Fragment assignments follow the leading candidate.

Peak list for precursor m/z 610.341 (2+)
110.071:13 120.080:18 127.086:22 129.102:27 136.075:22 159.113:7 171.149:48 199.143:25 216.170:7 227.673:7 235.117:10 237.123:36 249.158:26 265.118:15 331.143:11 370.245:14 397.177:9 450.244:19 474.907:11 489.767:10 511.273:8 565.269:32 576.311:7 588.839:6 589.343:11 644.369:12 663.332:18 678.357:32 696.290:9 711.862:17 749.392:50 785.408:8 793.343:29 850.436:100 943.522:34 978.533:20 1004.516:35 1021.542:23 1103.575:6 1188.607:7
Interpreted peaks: 450.24 (y4), 565.27 (y5 +D), 678.36 (y6 +L), 749.39 (y7 +A), 850.44 (y8 +T), 1021.54 (y9 +K(carb)), 511.27 (y9++), 199.14 (b2 +VV), 370.25 (b3 +K(carb)), 1004.52 (y9-NH3), 1103.58 (y10-NH3), 171.15 (a2), 120.08 (imm. F)
Proposed peptide: VVK(carb)TALDAFGR
Estimated probability: 0.90
PTMs: carbamylation on K3
Theoretical neutral mass: 1218.6721 Da
Matched intensity: 50%
Bonds covered: 6 of 10

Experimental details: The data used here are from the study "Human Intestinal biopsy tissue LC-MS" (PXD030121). The sample is from Homo sapiens. Sample details: material: colon biopsy tissue; clinical group: severe ulcerative colitis; treatment: none (no infliximab history). Peptides were produced with trypsin as the protease. Spectra were recorded on Orbitrap Exploris 480 using HCD fragmentation.